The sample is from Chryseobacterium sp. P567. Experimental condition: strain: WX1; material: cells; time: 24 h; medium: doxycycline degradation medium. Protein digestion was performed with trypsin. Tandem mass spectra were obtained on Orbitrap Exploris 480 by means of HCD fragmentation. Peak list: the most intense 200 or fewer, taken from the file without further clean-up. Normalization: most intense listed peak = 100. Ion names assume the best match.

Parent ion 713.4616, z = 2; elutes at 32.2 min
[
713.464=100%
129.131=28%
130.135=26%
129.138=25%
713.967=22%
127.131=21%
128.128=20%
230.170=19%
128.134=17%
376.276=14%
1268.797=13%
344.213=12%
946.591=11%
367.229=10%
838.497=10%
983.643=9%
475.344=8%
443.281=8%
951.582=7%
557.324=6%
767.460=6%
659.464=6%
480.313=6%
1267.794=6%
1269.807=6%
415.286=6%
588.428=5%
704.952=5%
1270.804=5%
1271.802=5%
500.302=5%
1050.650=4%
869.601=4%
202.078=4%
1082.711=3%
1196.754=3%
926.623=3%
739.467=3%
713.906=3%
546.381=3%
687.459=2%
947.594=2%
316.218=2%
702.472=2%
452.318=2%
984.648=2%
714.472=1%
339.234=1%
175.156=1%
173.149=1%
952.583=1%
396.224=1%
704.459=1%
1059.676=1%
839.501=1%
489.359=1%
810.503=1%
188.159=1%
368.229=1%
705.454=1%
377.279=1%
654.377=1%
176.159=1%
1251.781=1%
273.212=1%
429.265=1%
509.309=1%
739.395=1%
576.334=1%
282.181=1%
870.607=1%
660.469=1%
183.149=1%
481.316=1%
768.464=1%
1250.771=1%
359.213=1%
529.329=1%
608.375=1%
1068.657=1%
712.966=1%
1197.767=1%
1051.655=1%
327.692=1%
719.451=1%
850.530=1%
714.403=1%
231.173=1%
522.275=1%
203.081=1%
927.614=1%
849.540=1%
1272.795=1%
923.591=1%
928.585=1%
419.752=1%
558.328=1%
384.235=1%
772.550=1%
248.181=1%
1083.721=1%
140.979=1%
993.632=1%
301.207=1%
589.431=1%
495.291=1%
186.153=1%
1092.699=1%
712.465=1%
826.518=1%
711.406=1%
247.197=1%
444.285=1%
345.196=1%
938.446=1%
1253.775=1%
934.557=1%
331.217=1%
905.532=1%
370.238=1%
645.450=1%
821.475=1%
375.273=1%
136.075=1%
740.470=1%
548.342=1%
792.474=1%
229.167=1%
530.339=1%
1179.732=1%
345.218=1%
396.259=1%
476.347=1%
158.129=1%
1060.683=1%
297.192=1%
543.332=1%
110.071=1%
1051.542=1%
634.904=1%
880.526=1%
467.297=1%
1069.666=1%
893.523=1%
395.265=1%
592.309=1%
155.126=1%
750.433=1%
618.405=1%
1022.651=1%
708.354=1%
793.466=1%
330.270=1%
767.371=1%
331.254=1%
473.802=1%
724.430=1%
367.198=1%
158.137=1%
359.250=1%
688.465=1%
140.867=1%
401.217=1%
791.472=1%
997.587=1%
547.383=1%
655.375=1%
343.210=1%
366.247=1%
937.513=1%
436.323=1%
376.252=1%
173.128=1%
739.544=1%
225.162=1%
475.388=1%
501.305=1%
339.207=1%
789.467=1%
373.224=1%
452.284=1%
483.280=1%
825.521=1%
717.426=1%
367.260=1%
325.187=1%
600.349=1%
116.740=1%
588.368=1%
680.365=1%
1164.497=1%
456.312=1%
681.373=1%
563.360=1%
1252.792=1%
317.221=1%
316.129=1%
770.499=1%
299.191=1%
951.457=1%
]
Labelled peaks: y1 376.276 | y2 475.344 | y3 588.428 | y4 659.464 | y5 772.550 | y6 869.601 | y7 926.623 | y8 983.643 | y9 1082.711 | b1 344.213 | b2 443.281 | b3 500.302 | b4 557.324 | b5 654.377 | b6 767.460 | b7 838.497 | b8 951.582 | b9 1050.650 | y1-NH3 359.250 | b3-NH3 483.280 | b6-NH3 750.433 | b7-NH3 821.475 | b8-NH3 934.557 | a1 316.218 | a2 415.286 | a4 529.329 | a6 739.467 | a7 810.503 | a8 923.591 | a9 1022.651 | parent-H2O²⁺ 704.459 | parent-NH3²⁺ 704.952 | parent²⁺ 713.464 | int. PIA 282.181 | int. GGPI 325.187 | int. PIAI 395.265 | cleaved tag 230.170 | reporter 127.131 | reporter 128.128 | reporter 128.134 | reporter 129.131 | reporter 129.138 | reporter 130.135 | cleaved tag isotope 231.173 | a1 isotope 317.221 | b1 isotope 345.218 | y1 isotope 377.279 | b2 isotope 444.285 | y2 isotope 476.347 | b3 isotope 501.305 | b4 isotope 558.328 | y3 isotope 589.431 | b5 isotope 655.375 | y4 isotope 660.469 | parent-NH3²⁺ isotope 705.454 | parent²⁺ isotope 713.967 | parent²⁺ 2nd isotope 714.472 | a6 isotope 740.470 | b6 isotope 768.464 | b7 isotope 839.501 | y6 isotope 870.607 | b8 isotope 952.583 | y8 isotope 984.648 | b9 isotope 1051.655 | y9 isotope 1083.721
Rank 1: (+229.16)-NVGGPIAIVK(+229.16), 99%
Calculated mass: 1424.9121 Da; Bond coverage: 9 of 9; Neutral mass: 1424.909 Da; Order taken from the database: none